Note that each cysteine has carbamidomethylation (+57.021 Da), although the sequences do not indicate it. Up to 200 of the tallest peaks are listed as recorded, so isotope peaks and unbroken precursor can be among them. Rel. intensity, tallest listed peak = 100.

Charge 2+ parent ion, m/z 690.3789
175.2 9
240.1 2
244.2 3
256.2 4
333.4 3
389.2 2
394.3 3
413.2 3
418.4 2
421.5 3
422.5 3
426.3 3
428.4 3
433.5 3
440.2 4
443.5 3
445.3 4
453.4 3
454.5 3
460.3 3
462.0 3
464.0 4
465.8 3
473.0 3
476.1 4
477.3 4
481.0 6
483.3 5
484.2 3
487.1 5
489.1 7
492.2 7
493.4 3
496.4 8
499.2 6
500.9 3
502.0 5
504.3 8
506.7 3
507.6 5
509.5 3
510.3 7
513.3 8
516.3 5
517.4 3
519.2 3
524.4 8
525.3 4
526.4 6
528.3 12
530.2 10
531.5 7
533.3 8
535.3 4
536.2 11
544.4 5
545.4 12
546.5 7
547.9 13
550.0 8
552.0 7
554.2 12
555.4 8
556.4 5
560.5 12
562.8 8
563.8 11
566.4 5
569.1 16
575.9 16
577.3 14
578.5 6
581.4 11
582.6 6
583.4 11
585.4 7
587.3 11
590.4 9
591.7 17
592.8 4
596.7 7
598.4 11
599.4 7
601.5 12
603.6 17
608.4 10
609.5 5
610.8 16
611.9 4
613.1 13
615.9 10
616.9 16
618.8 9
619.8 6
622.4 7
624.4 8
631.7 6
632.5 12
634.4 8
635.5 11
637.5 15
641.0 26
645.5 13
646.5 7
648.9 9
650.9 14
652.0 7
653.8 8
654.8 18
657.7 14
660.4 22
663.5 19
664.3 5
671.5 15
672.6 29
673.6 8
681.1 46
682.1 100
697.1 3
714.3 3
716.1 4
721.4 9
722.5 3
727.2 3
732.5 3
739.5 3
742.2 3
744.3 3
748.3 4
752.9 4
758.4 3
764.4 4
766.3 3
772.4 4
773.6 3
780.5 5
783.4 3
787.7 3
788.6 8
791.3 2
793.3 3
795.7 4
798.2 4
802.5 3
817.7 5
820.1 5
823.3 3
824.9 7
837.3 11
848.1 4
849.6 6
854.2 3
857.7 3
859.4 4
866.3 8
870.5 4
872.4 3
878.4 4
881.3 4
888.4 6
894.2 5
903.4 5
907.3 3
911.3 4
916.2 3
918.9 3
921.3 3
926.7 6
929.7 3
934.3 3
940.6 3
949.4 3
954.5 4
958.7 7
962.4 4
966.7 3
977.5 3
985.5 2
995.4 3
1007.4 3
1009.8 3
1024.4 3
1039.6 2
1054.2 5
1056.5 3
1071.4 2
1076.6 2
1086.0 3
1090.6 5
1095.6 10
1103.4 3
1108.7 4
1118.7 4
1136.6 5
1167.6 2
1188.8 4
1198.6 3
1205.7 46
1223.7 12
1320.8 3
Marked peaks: {"175.2": "y1 +R", "788.6": "y6", "1095.6": "y9 +HAV", "1223.7": "y10 +Q", "721.4": "b6", "977.5": "b8 +QK", "1090.6": "b9 +L", "1205.7": "b10 +D", "513.3": "y4-H2O", "394.3": "a3", "681.1": "p-H2O^2", "722.5": "b6+i"}
Match: RQHAVEQKLDR
Probability: 0.70

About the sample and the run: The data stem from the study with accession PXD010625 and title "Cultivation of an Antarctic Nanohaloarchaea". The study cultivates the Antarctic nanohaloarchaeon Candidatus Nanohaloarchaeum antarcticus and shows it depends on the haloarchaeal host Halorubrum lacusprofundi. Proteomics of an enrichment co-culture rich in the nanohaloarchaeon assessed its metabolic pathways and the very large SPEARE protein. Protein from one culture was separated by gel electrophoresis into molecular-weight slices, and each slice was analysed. Sample conditions: run type: fraction series; organism: Candidatus Nanohaloarchaeum antarcticus with Halorubrum lacusprofundi (enrichment co-culture); material: cells (whole cell protein extract); extract: SDS-PAGE gel slice, in-gel trypsin digest; fraction: gel slice below 52 kDa. For digestion, trypsin was used. Instrument of acquisition: Orbitrap Fusion Lumos. MS2 resolution: low (0.5 m/z tolerance).